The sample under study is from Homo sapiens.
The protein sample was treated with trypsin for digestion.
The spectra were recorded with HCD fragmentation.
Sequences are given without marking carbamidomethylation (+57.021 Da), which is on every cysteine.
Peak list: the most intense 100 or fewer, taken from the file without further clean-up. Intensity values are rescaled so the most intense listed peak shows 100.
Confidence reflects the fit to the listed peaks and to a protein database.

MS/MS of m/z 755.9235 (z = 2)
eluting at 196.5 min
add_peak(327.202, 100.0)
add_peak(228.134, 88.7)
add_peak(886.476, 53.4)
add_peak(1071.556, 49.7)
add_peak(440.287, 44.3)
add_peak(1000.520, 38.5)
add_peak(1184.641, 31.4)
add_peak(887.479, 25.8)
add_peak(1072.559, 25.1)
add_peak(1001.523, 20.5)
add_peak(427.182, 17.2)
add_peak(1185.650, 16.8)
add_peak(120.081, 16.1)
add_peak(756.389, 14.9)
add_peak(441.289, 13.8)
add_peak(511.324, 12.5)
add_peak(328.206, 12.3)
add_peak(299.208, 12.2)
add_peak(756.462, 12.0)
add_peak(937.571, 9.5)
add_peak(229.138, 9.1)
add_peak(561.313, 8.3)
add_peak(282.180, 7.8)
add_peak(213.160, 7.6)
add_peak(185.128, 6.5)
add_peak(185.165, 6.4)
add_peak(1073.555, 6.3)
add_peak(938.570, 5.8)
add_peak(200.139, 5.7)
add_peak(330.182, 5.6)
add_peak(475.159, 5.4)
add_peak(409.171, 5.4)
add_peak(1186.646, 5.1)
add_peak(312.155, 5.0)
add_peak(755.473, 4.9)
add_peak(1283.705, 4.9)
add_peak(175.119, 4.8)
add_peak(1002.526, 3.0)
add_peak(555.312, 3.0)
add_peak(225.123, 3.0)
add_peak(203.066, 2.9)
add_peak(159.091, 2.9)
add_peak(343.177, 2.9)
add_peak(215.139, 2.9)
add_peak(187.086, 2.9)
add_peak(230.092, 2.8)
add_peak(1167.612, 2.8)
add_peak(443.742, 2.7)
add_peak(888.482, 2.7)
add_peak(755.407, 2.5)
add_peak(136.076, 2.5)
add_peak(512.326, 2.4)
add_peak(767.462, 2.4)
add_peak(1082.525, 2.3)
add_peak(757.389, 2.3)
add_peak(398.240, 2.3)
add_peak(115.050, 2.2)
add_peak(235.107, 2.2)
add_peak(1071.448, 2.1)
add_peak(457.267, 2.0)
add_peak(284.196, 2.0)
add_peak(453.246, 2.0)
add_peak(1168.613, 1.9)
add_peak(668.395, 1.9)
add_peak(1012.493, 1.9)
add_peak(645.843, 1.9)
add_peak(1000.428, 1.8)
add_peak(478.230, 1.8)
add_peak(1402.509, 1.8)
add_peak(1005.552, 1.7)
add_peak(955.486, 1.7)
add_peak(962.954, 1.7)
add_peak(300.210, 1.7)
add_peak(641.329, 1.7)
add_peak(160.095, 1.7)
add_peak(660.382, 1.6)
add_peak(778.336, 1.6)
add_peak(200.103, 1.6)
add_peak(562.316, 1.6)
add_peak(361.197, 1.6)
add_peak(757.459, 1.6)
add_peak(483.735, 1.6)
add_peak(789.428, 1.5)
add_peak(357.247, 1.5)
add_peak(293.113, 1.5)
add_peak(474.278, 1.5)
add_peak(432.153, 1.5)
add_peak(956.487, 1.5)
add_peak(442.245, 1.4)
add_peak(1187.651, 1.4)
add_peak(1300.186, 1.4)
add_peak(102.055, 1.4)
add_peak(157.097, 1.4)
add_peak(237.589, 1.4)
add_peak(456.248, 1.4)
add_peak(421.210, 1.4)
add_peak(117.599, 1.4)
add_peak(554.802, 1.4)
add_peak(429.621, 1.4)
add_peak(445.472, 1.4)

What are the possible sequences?
[Carbamyl]-ALVLANPEVSLWR [confident]

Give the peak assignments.
ion	m/z
y(1)	175.119
y(2)	361.197
y(3)	474.278
y(4)	561.313
y(5)	660.382
y(6)	789.428
y(7)	886.476
y(7)^2	443.742
y(8)	1000.520
y(9)	1071.556
y(10)	1184.641
y(11)	1283.705
b(1)	115.050
b(2)	228.134
b(3)	327.202
b(4)	440.287
b(5)	511.324
y(10)-NH3	1167.612
a(2)	200.139
a(3)	299.208
internal-LA	185.128
internal-LV-CO	185.165
internal-LV	213.160
internal-VLA	284.196
internal-VLAN	398.240
immonium E	102.055
immonium W	159.091
b(2) 13C	229.138
a(3) 13C	300.210
b(3) 13C	328.206
b(4) 13C	441.289
b(5) 13C	512.326
y(4) 13C	562.316
y(7) 13C	887.479
y(7) 13C2	888.482
y(8) 13C	1001.523
y(8) 13C2	1002.526
y(9) 13C	1072.559
y(9) 13C2	1073.555
y(10)-NH3 13C	1168.613
y(10) 13C	1185.650
y(10) 13C2	1186.646
y(10) 13C3	1187.651

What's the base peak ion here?
m/z 327.202 = b(3); the first 3 residues (ALV), charge 1+.

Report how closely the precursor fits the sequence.
The theoretical m/z is 755.9225, which gives an error of +1.4 ppm.

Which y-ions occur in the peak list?
y1, y2, y3, y4, y5, y6, y7, y8, y9, y10 and y11.